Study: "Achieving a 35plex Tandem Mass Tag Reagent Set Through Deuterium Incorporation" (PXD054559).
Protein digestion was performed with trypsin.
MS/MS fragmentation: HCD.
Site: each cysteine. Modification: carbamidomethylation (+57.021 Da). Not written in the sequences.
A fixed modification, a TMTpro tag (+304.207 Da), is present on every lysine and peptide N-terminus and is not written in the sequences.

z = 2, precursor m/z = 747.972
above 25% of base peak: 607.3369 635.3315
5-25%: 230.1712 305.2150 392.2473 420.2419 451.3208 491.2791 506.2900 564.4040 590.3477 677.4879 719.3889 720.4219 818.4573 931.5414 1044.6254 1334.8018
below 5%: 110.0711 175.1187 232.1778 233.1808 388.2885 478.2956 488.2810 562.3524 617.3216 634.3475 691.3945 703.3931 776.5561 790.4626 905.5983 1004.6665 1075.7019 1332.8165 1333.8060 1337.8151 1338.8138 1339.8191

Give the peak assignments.
- y1 +K, 451.3208
- y2 +I, 564.4040
- y3 +L, 677.4879
- y4 +V, 776.5561
- y5 +E, 905.5983
- y6 +V, 1004.6665
- y7 +A, 1075.7019
- b1 +D, 420.2419
- b2 +A, 491.2791
- b3 +V, 590.3477
- b4 +E, 719.3889
- b5 +V, 818.4573
- b6 +L, 931.5414
- b7 +I, 1044.6254
- a1, 392.2473
- a3, 562.3524
- a4, 691.3945
- a5, 790.4626
- intact tag, 305.2150

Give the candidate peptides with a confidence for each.
DAVEVLIK
Conf.: 99%

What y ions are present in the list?
y1, y2, y3, y4, y5, y6 and y7.

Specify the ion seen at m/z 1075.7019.
m/z 1075.7019 is assigned as y7, that is, the last 7 residues (AVEVLIK), charge 1+.

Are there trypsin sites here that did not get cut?
Count: 0.